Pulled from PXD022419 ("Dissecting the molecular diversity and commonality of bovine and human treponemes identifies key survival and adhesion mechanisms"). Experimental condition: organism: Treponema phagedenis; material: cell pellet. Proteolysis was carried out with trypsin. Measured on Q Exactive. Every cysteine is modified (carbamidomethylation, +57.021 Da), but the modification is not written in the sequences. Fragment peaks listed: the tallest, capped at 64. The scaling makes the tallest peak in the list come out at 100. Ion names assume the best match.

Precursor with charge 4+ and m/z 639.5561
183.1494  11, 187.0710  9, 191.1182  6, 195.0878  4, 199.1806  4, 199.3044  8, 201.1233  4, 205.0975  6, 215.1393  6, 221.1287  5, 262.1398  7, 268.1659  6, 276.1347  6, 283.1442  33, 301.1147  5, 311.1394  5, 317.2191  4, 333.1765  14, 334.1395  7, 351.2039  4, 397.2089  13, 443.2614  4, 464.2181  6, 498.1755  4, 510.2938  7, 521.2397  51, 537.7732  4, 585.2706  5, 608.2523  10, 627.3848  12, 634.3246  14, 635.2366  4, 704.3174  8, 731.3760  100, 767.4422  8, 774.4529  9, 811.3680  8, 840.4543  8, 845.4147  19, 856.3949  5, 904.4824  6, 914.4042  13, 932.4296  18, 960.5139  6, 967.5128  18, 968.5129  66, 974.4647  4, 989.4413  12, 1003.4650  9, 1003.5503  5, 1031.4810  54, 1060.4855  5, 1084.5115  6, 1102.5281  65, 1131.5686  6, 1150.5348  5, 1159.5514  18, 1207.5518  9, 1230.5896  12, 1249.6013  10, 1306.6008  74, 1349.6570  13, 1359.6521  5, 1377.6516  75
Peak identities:
y2 +DK	262.1398
y3 +A	333.1765
y4 +M	464.2181
y5 +G	521.2397
y6 +I	634.3246
y7 +P	731.3760
y8 +N	845.4147
y9 +E	974.4647
b2 +HG	195.0878
b6	704.3174
b8 +ID	932.4296
b9 +V	1031.4810
b10 +A	1102.5281
b11 +F	1249.6013
b12 +G	1306.6008
b13 +A	1377.6516
b8-H2O	914.4042
b10-H2O	1084.5115
b13-H2O	1359.6521
a13	1349.6570
internal GE	187.0710
internal FG	205.0975
internal PIG	268.1659
internal AFG	276.1347
internal GEN	301.1147
internal FGE	334.1395
internal PIGMAD	585.2706
Proposed peptide: HGKDHEIDVAFGAFGENPIGMADK
Probability: 99%
Close rivals: -
Precursor mass error: +1.7 ppm
Intensity explained: 62%
Bonds covered: 16 of 23
Source protein: L-ascorbate 6-phosphate lactonase (ulaG, A0A0B7GSZ2)
Neutral mass: 2554.195 Da
Order not fixed by the main ion series: H1-G2, K3-E6, I7-D8, F14-G15, D23-K24